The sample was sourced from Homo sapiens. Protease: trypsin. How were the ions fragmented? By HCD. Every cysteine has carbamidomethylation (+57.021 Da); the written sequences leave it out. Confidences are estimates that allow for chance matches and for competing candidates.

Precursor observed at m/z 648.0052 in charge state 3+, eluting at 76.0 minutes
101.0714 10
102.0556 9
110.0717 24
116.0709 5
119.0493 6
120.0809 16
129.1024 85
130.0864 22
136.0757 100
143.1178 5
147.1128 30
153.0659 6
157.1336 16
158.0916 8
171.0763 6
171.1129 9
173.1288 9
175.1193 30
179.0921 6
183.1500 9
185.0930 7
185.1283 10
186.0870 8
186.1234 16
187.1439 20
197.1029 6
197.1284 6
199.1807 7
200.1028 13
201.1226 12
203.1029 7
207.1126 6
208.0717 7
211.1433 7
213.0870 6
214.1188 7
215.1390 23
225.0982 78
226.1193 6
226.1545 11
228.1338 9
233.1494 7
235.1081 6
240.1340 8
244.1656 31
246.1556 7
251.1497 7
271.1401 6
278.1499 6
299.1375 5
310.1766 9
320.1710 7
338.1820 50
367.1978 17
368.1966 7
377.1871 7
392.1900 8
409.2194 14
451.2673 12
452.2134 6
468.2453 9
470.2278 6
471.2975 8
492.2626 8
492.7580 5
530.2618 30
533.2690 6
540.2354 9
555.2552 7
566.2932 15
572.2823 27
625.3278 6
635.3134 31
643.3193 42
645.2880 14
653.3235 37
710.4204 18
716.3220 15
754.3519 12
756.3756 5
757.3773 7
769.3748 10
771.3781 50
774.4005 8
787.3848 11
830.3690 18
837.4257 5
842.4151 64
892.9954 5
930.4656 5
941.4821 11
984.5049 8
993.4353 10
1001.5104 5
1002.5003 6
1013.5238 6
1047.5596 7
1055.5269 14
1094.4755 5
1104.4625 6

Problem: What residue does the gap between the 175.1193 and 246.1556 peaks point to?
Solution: Observed 71.0363, residue mass 71.0371, matched to alanine (A).

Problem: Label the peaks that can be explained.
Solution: 101.07: a1, 102.06: immonium E, 136.08: immonium Y, 158.09: y1-NH3, 175.12: y1, 185.09: b3-NH3++, 246.16: y2, 271.14: int. AQA, 368.20: b3-H2O, 392.19: y3-NH3, 409.22: y3, 468.25: b4-NH3, 492.26: b9-H2O++, 492.76: b9-NH3++, 555.26: y4-NH3, 572.28: y4, 643.32: y5, 754.35: y6-NH3, 757.38: b7-NH3, 771.38: y6, 774.40: b7, 842.42: y7, 941.48: y8, 984.50: b9-NH3, 1055.53: y9

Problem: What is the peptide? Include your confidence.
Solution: QEKVSTTLNVAQAYYAR
P(correct): 99%
Further peaks fit a co-eluting peptide: SHLIDSPPTYNADYGYK, 3+, precursor 647.64. Ions: 147.11: y1, 225.10: b2, 310.18: y2, 338.18: b3, 367.20: y3, 451.27: b4, 530.26: y4, 566.29: b5, 645.29: y5, 653.32: b6, 716.32: y6, 830.37: y7, 993.44: y8, 1094.48: y9